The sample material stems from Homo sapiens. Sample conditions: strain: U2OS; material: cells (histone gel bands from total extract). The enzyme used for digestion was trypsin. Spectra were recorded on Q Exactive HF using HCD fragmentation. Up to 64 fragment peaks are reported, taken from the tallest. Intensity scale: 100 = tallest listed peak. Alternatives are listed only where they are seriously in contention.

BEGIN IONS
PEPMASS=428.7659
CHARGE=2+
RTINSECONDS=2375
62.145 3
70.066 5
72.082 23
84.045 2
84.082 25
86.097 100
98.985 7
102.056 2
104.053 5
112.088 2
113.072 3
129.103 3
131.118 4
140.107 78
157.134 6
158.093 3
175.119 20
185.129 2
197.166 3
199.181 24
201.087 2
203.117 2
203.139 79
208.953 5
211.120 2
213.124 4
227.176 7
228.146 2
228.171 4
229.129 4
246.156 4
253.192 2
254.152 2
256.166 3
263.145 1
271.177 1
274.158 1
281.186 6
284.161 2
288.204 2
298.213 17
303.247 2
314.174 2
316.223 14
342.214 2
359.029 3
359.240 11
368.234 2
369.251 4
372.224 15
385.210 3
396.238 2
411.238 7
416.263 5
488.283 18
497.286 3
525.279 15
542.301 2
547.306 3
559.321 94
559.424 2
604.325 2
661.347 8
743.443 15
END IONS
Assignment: LK(prop)AELAR, probability 0.45; alternatively LK(prop)AEIAR, probability 0.45
Leucine and isoleucine cannot be told apart here.
Annotation (first sequence): y(1) +R = 175.12; y(2) +A = 246.16; y(3) +L = 359.24; y(4) +E = 488.28; y(5) +A = 559.32; y(6) +K(prop) = 743.44; y(6)^2 = 372.22; b(2) +LK(prop) = 298.21; b(3) +A = 369.25; y(1)-17 = 158.09; y(2)-18 = 228.15; y(2)-17 = 229.13; y(3)-17 = 342.21; b(2)-17 = 281.19; int. LA-28 = 157.13; int. LA = 185.13; int. AE = 201.09; int. K(prop)A-28 = 228.17; int. K(prop)A = 256.17; int. AEL = 314.17; int. K(prop)AE = 385.21; imm E-18 = 84.05; imm L/I = 86.10; imm E = 102.06; imm R-17 = 112.09